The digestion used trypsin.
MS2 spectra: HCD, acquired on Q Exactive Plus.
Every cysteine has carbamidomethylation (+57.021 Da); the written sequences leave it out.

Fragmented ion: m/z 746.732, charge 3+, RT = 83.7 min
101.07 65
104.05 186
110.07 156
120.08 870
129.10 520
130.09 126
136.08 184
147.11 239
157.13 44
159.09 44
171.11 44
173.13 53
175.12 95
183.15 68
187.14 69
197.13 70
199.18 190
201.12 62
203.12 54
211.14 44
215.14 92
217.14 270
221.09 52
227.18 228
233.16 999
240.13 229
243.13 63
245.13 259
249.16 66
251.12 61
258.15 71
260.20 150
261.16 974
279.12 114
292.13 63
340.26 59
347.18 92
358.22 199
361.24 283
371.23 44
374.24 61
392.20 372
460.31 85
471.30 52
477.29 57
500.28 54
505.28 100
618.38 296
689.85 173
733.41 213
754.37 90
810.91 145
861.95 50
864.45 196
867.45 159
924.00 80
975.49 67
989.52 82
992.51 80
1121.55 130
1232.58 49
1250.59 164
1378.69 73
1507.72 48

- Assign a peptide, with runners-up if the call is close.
  LFMLLLEKEEQMDGTVTLK
Certainty: secure, 99%

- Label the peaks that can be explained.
  101.07,imm(Q)
104.05,imm(M)
120.08,imm(F)
129.10,y1-H2O
130.09,y1-NH3
147.11,y1
173.13,int(TV-CO)
187.14,int(TL-CO)
197.13,int(TL-H2O)
199.18,int(LL-CO)
201.12,int(TV)
215.14,int(TL)
217.14,int(ML-CO)
227.18,int(LL)
233.16,a2
240.13,int(EK-H2O)
243.13,int(LE)
245.13,int(ML)
251.12,int(FM-CO)
258.15,int(EK)
260.20,y2
261.16,b2
279.12,int(FM)
340.26,int(LLL)
358.22,int(MLL)
361.24,y3
392.20,b3
460.31,y4
471.30,int(MLLL)
477.29,a4
505.28,b4
689.85,y12^2+
733.41,y7
754.37,y13^2+
810.91,b13^2+
864.45,y8
867.45,y15^2+
924.00,y16^2+
975.49,y9-NH3
989.52,y17^2+
992.51,y9
1121.55,y10
1232.58,y11-H2O
1250.59,y11
1378.69,y12
1507.72,y13